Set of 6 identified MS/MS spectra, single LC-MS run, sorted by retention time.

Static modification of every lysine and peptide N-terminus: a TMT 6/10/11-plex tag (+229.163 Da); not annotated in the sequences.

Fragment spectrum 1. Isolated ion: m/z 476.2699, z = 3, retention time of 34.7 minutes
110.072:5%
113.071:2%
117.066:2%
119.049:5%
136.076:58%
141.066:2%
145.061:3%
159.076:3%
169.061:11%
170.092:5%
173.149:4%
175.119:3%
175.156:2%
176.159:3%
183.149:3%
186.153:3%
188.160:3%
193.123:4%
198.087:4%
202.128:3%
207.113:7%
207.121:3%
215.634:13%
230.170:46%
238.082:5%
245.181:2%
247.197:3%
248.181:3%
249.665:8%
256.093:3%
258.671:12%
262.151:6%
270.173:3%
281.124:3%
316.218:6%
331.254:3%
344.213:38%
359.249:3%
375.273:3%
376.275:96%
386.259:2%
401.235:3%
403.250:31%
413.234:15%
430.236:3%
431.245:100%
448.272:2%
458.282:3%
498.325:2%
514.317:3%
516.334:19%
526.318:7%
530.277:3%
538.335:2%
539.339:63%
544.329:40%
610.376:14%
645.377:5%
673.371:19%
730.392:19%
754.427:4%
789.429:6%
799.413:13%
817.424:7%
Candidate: NSIEGSAYK (99%)
Annotation:
110.072:5% [n/a]
113.071:2% [n/a]
117.066:2% [int GS-CO]
119.049:5% [n/a]
136.076:58% [imm(Y)]
141.066:2% [int SA-H2O]
145.061:3% [int GS]
159.076:3% [int SA]
169.061:11% [n/a]
170.092:5% [n/a]
173.149:4% [n/a]
175.119:3% [n/a]
175.156:2% [n/a]
176.159:3% [n/a]
183.149:3% [n/a]
186.153:3% [n/a]
188.160:3% [n/a]
193.123:4% [n/a]
198.087:4% [n/a]
202.128:3% [n/a]
207.113:7% [n/a]
207.121:3% [n/a]
215.634:13% [n/a]
230.170:46% [cleaved tag]
238.082:5% [n/a]
245.181:2% [n/a]
247.197:3% [n/a]
248.181:3% [n/a]
249.665:8% [n/a]
256.093:3% [n/a]
258.671:12% [n/a]
262.151:6% [n/a]
270.173:3% [y2++]
281.124:3% [n/a]
316.218:6% [a1+]
331.254:3% [n/a]
344.213:38% [b1+]
359.249:3% [y1-NH3+]
375.273:3% [n/a]
376.275:96% [y1+]
386.259:2% [n/a]
401.235:3% [n/a]
403.250:31% [a2+]
413.234:15% [b2-H2O+]
430.236:3% [n/a]
431.245:100% [b2+]
448.272:2% [n/a]
458.282:3% [n/a]
498.325:2% [n/a]
514.317:3% [n/a]
516.334:19% [a3+]
526.318:7% [b3-H2O+]
530.277:3% [n/a]
538.335:2% [n/a]
539.339:63% [y2+]
544.329:40% [b3+]
610.376:14% [y3+]
645.377:5% [a4+]
673.371:19% [b4+]
730.392:19% [b5+]
754.427:4% [y5+]
789.429:6% [a6+]
799.413:13% [b6-H2O+]
817.424:7% [b6+]

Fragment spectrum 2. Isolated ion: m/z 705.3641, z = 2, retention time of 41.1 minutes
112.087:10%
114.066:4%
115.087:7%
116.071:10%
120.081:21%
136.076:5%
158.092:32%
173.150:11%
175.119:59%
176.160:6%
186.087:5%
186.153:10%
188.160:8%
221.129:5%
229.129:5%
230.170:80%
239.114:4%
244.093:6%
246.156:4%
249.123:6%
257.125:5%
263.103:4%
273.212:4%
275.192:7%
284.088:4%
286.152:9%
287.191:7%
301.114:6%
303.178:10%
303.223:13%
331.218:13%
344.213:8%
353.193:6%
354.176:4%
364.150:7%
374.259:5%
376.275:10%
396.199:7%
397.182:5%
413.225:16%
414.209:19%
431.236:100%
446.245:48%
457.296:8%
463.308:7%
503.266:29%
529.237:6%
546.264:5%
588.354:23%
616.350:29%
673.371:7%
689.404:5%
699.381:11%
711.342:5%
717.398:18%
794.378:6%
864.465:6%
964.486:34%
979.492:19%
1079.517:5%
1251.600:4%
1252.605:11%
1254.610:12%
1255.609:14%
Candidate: TDGITFDQGAR (99%)
Annotation:
112.087:10% [imm(R-NH3)]
114.066:4% [n/a]
115.087:7% [n/a]
116.071:10% [n/a]
120.081:21% [imm(F)]
136.076:5% [n/a]
158.092:32% [y1-NH3+]
173.150:11% [n/a]
175.119:59% [y1+]
176.160:6% [n/a]
186.087:5% [int QG]
186.153:10% [n/a]
188.160:8% [n/a]
221.129:5% [int TF-CO]
229.129:5% [y2-NH3+]
230.170:80% [cleaved tag]
239.114:4% [n/a]
244.093:6% [int DQ]
246.156:4% [y2+]
249.123:6% [int TF]
257.125:5% [int QGA]
263.103:4% [int FD]
273.212:4% [n/a]
275.192:7% [n/a]
284.088:4% [n/a]
286.152:9% [y3-NH3+]
287.191:7% [n/a]
301.114:6% [int DQG]
303.178:10% [y3+]
303.223:13% [a1+]
331.218:13% [b1+]
344.213:8% [n/a]
353.193:6% [n/a]
354.176:4% [n/a]
364.150:7% [int TFD]
374.259:5% [n/a]
376.275:10% [n/a]
396.199:7% [n/a]
397.182:5% [n/a]
413.225:16% [y4-H2O+]
414.209:19% [y4-NH3+]
431.236:100% [y4+]
446.245:48% [b2+]
457.296:8% [n/a]
463.308:7% [n/a]
503.266:29% [b3+]
529.237:6% [y5-NH3+]
546.264:5% [y5+]
588.354:23% [a4+]
616.350:29% [b4+]
673.371:7% [n/a]
689.404:5% [a5+]
699.381:11% [b5-H2O+]
711.342:5% [n/a]
717.398:18% [b5+]
794.378:6% [y7+]
864.465:6% [b6+]
964.486:34% [y9+]
979.492:19% [b7+]
1079.517:5% [y10+]
1251.600:4% [n/a]
1252.605:11% [n/a]
1254.610:12% [n/a]
1255.609:14% [n/a]

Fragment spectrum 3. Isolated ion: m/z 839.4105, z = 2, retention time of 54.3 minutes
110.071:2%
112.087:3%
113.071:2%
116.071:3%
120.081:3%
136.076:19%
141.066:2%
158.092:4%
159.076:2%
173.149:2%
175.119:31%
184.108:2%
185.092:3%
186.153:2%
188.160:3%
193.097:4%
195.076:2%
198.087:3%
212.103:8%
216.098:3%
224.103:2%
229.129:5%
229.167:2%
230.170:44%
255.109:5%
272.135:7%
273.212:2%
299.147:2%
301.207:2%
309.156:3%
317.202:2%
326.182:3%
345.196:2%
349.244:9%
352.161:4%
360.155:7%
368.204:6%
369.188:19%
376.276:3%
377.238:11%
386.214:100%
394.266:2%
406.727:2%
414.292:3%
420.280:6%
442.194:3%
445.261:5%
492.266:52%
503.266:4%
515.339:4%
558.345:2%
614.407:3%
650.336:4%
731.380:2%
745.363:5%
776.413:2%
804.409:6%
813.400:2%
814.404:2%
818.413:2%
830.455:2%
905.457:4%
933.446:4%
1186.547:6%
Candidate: FDPTNEPFDPNR (99%)
Annotation:
110.071:2% [n/a]
112.087:3% [imm(R-NH3)]
113.071:2% [n/a]
116.071:3% [n/a]
120.081:3% [imm(F)]
136.076:19% [n/a]
141.066:2% [n/a]
158.092:4% [y1-NH3+]
159.076:2% [n/a]
173.149:2% [n/a]
175.119:31% [y1+]
184.108:2% [int PN-CO]
185.092:3% [n/a]
186.153:2% [n/a]
188.160:3% [n/a]
193.097:4% [n/a]
195.076:2% [n/a]
198.087:3% [int TN-H2O]
212.103:8% [int PN]
216.098:3% [int TN]
224.103:2% [n/a]
229.129:5% [n/a]
229.167:2% [n/a]
230.170:44% [cleaved tag]
255.109:5% [n/a]
272.135:7% [y2-NH3+]
273.212:2% [n/a]
299.147:2% [n/a]
301.207:2% [n/a]
309.156:3% [n/a]
317.202:2% [n/a]
326.182:3% [n/a]
345.196:2% [n/a]
349.244:9% [a1+]
352.161:4% [n/a]
360.155:7% [int PFD]
368.204:6% [y3-H2O+]
369.188:19% [y3-NH3+]
376.276:3% [n/a]
377.238:11% [b1+]
386.214:100% [y3+]
394.266:2% [n/a]
406.727:2% [n/a]
414.292:3% [n/a]
420.280:6% [n/a]
442.194:3% [int PTNE]
445.261:5% [n/a]
492.266:52% [b2+]
503.266:4% [n/a]
515.339:4% [n/a]
558.345:2% [n/a]
614.407:3% [n/a]
650.336:4% [n/a]
731.380:2% [n/a]
745.363:5% [y6+]
776.413:2% [a5+]
804.409:6% [b5+]
813.400:2% [n/a]
814.404:2% [n/a]
818.413:2% [n/a]
830.455:2% [n/a]
905.457:4% [a6+]
933.446:4% [b6+]
1186.547:6% [y10+]

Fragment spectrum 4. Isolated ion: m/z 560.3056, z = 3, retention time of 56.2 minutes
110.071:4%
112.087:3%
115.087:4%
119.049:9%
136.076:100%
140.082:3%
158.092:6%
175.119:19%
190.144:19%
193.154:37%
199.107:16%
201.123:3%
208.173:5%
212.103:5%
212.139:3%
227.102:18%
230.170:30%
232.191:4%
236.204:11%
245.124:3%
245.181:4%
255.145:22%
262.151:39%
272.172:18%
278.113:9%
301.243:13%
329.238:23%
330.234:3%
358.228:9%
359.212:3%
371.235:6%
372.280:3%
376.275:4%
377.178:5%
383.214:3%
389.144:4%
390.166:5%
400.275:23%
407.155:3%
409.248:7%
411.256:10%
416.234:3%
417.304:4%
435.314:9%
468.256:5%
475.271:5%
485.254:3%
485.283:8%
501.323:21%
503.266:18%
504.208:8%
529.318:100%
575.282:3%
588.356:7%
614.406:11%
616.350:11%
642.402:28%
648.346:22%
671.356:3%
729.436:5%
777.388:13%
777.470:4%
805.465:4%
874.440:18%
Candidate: VAELYPEYNVPR (99%)
Annotation:
110.071:4% [n/a]
112.087:3% [imm(R-NH3)]
115.087:4% [n/a]
119.049:9% [n/a]
136.076:100% [imm(Y)]
140.082:3% [n/a]
158.092:6% [y1-NH3+]
175.119:19% [y1+]
190.144:19% [n/a]
193.154:37% [n/a]
199.107:16% [int PE-CO]
201.123:3% [n/a]
208.173:5% [n/a]
212.103:5% [n/a]
212.139:3% [n/a]
227.102:18% [int PE]
230.170:30% [cleaved tag]
232.191:4% [n/a]
236.204:11% [n/a]
245.124:3% [n/a]
245.181:4% [n/a]
255.145:22% [y2-NH3+]
262.151:39% [n/a]
272.172:18% [y2+]
278.113:9% [int YN]
301.243:13% [a1+]
329.238:23% [b1+]
330.234:3% [n/a]
358.228:9% [n/a]
359.212:3% [n/a]
371.235:6% [y3+]
372.280:3% [a2+]
376.275:4% [n/a]
377.178:5% [n/a]
383.214:3% [n/a]
389.144:4% [int EYN-H2O]
390.166:5% [int YPE]
400.275:23% [b2+]
407.155:3% [int EYN]
409.248:7% [n/a]
411.256:10% [n/a]
416.234:3% [n/a]
417.304:4% [n/a]
435.314:9% [n/a]
468.256:5% [y4-NH3+]
475.271:5% [n/a]
485.254:3% [n/a]
485.283:8% [y4+]
501.323:21% [a3+]
503.266:18% [n/a]
504.208:8% [int PEYN]
529.318:100% [b3+]
575.282:3% [n/a]
588.356:7% [n/a]
614.406:11% [a4+]
616.350:11% [n/a]
642.402:28% [b4+]
648.346:22% [y5+]
671.356:3% [n/a]
729.436:5% [n/a]
777.388:13% [y6+]
777.470:4% [a5+]
805.465:4% [b5+]
874.440:18% [y7+]

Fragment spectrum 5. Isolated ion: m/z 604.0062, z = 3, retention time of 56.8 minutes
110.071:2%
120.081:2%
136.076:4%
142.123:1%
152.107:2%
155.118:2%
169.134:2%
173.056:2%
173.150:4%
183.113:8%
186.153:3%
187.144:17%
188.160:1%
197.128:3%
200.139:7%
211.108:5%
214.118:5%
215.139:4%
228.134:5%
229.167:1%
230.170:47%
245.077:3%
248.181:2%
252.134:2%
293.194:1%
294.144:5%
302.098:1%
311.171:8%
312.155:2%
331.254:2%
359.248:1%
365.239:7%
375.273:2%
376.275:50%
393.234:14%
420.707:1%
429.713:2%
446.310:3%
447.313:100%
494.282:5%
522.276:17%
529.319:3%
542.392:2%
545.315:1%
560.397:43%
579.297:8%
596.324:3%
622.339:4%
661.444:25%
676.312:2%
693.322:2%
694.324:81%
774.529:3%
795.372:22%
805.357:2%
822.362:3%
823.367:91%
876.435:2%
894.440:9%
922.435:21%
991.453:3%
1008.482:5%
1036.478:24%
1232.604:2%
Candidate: YEGDEVNLTIAK (99%)
Annotation:
110.071:2% [n/a]
120.081:2% [n/a]
136.076:4% [imm(Y)]
142.123:1% [n/a]
152.107:2% [n/a]
155.118:2% [n/a]
169.134:2% [n/a]
173.056:2% [int GD]
173.150:4% [n/a]
183.113:8% [n/a]
186.153:3% [n/a]
187.144:17% [int LT-CO]
188.160:1% [n/a]
197.128:3% [int LT-H2O]
200.139:7% [int NL-CO]
211.108:5% [n/a]
214.118:5% [int VN]
215.139:4% [int LT]
228.134:5% [int NL]
229.167:1% [n/a]
230.170:47% [cleaved tag]
245.077:3% [int DE]
248.181:2% [n/a]
252.134:2% [n/a]
293.194:1% [n/a]
294.144:5% [n/a]
302.098:1% [int EGD]
311.171:8% [n/a]
312.155:2% [n/a]
331.254:2% [n/a]
359.248:1% [y1-NH3+]
365.239:7% [a1+]
375.273:2% [n/a]
376.275:50% [y1+]
393.234:14% [b1+]
420.707:1% [n/a]
429.713:2% [n/a]
446.310:3% [n/a]
447.313:100% [y2+]
494.282:5% [a2+]
522.276:17% [b2+]
529.319:3% [n/a]
542.392:2% [n/a]
545.315:1% [n/a]
560.397:43% [y3+]
579.297:8% [b3+]
596.324:3% [n/a]
622.339:4% [n/a]
661.444:25% [y4+]
676.312:2% [b4-H2O+]
693.322:2% [n/a]
694.324:81% [b4+]
774.529:3% [y5+]
795.372:22% [a5+]
805.357:2% [b5-H2O+]
822.362:3% [n/a]
823.367:91% [b5+]
876.435:2% [n/a]
894.440:9% [a6+]
922.435:21% [b6+]
991.453:3% [n/a]
1008.482:5% [a7+]
1036.478:24% [b7+]
1232.604:2% [b9-H2O+]

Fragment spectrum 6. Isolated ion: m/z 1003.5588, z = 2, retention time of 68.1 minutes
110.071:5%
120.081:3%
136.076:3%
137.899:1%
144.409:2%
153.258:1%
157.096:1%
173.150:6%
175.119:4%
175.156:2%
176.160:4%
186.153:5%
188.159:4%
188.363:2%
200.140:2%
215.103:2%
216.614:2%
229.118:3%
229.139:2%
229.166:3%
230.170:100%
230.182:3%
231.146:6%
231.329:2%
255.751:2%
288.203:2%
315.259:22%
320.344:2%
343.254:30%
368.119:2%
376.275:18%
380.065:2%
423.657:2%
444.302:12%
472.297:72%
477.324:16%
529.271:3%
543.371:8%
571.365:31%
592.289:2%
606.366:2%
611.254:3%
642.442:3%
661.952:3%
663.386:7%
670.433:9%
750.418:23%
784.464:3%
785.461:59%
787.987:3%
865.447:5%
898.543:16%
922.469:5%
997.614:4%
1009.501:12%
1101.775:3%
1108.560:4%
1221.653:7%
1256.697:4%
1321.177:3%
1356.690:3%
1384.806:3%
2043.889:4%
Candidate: IEVVDLVSGDSGETK (99%)
Annotation:
110.071:5% [n/a]
120.081:3% [n/a]
136.076:3% [n/a]
137.899:1% [n/a]
144.409:2% [n/a]
153.258:1% [n/a]
157.096:1% [n/a]
173.150:6% [n/a]
175.119:4% [n/a]
175.156:2% [n/a]
176.160:4% [n/a]
186.153:5% [n/a]
188.159:4% [n/a]
188.363:2% [n/a]
200.140:2% [n/a]
215.103:2% [int VD]
216.614:2% [n/a]
229.118:3% [int EV]
229.139:2% [n/a]
229.166:3% [n/a]
230.170:100% [cleaved tag]
230.182:3% [n/a]
231.146:6% [n/a]
231.329:2% [n/a]
255.751:2% [n/a]
288.203:2% [n/a]
315.259:22% [a1+]
320.344:2% [n/a]
343.254:30% [b1+]
368.119:2% [n/a]
376.275:18% [y1+]
380.065:2% [n/a]
423.657:2% [n/a]
444.302:12% [a2+]
472.297:72% [b2+]
477.324:16% [y2+]
529.271:3% [n/a]
543.371:8% [a3+]
571.365:31% [b3+]
592.289:2% [n/a]
606.366:2% [y3+]
611.254:3% [n/a]
642.442:3% [a4+]
661.952:3% [n/a]
663.386:7% [y4+]
670.433:9% [b4+]
750.418:23% [y5+]
784.464:3% [n/a]
785.461:59% [b5+]
787.987:3% [n/a]
865.447:5% [y6+]
898.543:16% [b6+]
922.469:5% [y7+]
997.614:4% [b7+]
1009.501:12% [y8+]
1101.775:3% [n/a]
1108.560:4% [y9+]
1221.653:7% [y10+]
1256.697:4% [b10+]
1321.177:3% [n/a]
1356.690:3% [n/a]
1384.806:3% [n/a]
2043.889:4% [n/a]

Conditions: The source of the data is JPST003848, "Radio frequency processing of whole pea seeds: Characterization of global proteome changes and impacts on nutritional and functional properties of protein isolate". Organism(s): Lathyrus oleraceus subsp. oleraceus. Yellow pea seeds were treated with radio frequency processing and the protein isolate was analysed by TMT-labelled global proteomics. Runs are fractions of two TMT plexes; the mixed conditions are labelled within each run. Recorded for this sample: material: seed protein isolate. Digestion: trypsin. Fragmentation by HCD; spectra measured on Q Exactive.